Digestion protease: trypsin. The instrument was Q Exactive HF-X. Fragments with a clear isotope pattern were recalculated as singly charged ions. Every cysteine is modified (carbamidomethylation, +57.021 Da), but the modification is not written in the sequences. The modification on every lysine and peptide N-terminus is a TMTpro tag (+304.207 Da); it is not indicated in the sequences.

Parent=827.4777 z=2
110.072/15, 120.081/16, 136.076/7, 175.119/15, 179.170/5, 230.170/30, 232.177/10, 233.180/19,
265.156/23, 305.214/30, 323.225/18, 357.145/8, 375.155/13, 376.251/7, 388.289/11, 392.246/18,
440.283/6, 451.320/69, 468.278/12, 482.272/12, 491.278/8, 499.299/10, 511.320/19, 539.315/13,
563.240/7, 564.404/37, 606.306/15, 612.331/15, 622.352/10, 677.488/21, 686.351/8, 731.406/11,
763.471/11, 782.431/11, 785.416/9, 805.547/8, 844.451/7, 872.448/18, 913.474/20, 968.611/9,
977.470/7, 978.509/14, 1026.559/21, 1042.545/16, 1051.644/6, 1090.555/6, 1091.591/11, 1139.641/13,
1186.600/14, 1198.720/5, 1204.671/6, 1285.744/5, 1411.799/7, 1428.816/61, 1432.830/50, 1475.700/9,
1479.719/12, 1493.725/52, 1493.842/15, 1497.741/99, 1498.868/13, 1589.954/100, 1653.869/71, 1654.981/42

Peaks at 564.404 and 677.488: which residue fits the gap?
With a residue mass of 113.084, leucine or isoleucine (L/I) matches the gap of 113.084.

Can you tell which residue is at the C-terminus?
Lysine, i.e. K.

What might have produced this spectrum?
SFM[+15.9949]YQLLK (prob. 0.99)

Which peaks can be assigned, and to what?
120.08: immonium F
136.08: immonium Y
305.21: whole tag
392.25: b1
451.32: y1
511.32: a2
539.32: b2
564.40: y2
622.35: b3-CH4SO
677.49: y3
686.35: b3
785.42: b4-CH4SO
805.55: y4
913.47: b5-CH4SO
968.61: y5
977.47: b5
1026.56: b6-CH4SO
1051.64: y6-CH4SO
1090.56: b6
1139.64: b7-CH4SO
1198.72: y7-CH4SO

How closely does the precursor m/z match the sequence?
Against the calculated m/z of 827.4801, the error is -2.9 ppm.

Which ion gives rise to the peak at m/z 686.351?
At m/z 686.351: b3, corresponding to the first 3 residues (SFM), charge 1+.